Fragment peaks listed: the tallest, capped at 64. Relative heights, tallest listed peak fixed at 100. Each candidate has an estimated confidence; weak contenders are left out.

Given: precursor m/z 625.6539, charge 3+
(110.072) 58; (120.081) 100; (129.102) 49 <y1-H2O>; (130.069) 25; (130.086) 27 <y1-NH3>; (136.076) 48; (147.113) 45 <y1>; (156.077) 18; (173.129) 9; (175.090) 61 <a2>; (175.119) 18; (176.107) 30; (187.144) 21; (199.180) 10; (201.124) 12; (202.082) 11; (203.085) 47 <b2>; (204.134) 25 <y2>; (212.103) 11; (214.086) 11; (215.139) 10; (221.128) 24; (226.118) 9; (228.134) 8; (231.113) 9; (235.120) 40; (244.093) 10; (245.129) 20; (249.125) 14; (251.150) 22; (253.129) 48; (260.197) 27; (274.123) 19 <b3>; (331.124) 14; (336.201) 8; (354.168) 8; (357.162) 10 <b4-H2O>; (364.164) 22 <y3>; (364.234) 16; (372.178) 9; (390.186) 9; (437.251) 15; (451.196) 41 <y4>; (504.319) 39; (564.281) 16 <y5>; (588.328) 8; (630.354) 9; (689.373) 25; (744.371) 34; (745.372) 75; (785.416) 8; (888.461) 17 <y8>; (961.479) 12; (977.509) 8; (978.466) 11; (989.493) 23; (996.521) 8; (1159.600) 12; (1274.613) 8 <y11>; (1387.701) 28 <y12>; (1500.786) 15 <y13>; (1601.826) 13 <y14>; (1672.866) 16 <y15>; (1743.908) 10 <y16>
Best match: MAATILDRDPNLLSC[+57.0215]GK (prob. 99%)
Modified residues: carbamidomethylation on C15
Monoisotopic mass: 1873.9390 Da
Precursor mass error: +0.5 ppm
Share of listed intensity explained: 33%
Peptide ends: one end was not made by the enzyme
Residues whose order the peaks leave open: D7-D9, P10-L12

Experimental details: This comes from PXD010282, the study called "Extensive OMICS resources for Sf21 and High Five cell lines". The study covers Spodoptera frugiperda and Trichoplusia ni. The sample: strain: Sf21; material: cells; extract: tryptic peptides, high pH reversed-phase prefractionated; method: MaxQuant Andromeda peak list, HCD FTMS. Proteins were digested with trypsin. The software merged each recognised isotope cluster into one peak at charge 1.